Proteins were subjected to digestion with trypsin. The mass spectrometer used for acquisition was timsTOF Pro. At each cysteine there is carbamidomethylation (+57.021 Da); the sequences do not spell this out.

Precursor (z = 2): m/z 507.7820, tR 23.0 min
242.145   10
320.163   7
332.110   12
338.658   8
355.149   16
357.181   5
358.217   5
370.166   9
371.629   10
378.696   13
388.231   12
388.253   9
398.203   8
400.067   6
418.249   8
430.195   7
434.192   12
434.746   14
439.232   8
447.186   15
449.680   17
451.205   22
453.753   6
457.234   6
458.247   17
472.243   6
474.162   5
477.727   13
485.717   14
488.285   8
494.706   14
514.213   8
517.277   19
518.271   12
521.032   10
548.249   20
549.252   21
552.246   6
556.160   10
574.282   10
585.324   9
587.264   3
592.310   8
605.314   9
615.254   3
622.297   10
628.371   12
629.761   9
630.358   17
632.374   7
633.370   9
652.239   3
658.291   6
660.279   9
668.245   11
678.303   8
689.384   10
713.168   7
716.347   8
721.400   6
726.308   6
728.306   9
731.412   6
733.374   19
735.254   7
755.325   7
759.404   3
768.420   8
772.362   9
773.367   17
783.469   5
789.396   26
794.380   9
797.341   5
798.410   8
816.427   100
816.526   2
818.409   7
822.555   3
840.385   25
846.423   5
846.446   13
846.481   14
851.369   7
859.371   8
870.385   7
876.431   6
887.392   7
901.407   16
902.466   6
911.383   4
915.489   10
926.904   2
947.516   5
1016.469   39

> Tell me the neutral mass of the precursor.
The m/z less the proton mass (1.00728), all multiplied by 2, is 1013.549 Da.

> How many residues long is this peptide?
Number of residues: 10.

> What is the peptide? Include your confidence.
VVGEIEGVGR, 99%

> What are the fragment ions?
388.231 [y4]; 458.247 [y9++]; 517.277 [y5]; 630.358 [y6]; 759.404 [y7]; 798.410 [y8-H2O]; 816.427 [y8]; 915.489 [y9]

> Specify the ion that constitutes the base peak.
The signal at m/z 816.427 is annotated y8: the last 8 residues (GEIEGVGR), charge 1+.

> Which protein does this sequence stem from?
Fumarylpyruvate hydrolase (CCNA_03682, A0A0H3CE09), residues 211 to 220.

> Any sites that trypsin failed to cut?
Count: 0.

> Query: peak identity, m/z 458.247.
The ion y9++ accounts for m/z 458.247: the last 9 residues (VGEIEGVGR), charge 2+.